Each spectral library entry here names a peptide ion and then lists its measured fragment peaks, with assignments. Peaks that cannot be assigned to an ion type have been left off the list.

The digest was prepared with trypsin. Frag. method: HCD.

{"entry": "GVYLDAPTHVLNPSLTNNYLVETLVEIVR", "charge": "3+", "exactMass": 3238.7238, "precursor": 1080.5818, "msms": [[136.075,339,"imm Y"],[175.118,162,"y1"],[185.092,116,"int PS"],[320.161,126,"b3"],[615.383,226,"y5"],[728.468,135,"y6"],[829.513,328,"y7"],[954.461,125,"b9"],[958.556,837,"y8"],[1035.519,129,"b19²⁺"],[1053.532,156,"b10"],[1057.622,999,"y9"],[1166.609,261,"b11"],[1170.711,675,"y10"],[1280.662,489,"b12"],[1333.771,216,"y11"],[1447.794,181,"y12"],[1448.799,203,"y12+i"],[1662.887,161,"y14"]]}
P(correct): 0.99

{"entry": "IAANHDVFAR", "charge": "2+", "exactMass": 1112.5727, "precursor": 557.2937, "msms": [[86.096,385,"imm L/I"],[157.132,250,"a2"],[175.117,485,"y1"],[185.126,525,"b2"],[372.689,306,"y6²⁺"],[429.715,220,"y7²⁺"],[456.711,243,"y8-NH3²⁺"],[465.228,641,"y8²⁺"],[492.232,274,"y9-NH3²⁺"],[500.745,999,"y9²⁺"],[548.775,554,"precursor-NH3²⁺"],[607.319,375,"y5"],[744.378,392,"y6"],[858.412,458,"y7"],[929.453,339,"y8"]]}
P(correct): 0.99

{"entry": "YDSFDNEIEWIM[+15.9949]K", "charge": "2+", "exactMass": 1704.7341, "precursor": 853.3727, "msms": [[120.080,520,"imm F"],[129.102,580,"y1-H2O"],[136.075,999,"imm Y"],[147.111,283,"y1"],[251.103,480,"a2"],[279.096,633,"b2"],[294.148,828,"y2"],[407.228,337,"y3"],[593.314,355,"y4"],[722.353,474,"y5"],[835.428,384,"y6"],[1078.525,519,"y8"],[1193.547,613,"y9"]]}
P(correct): 0.99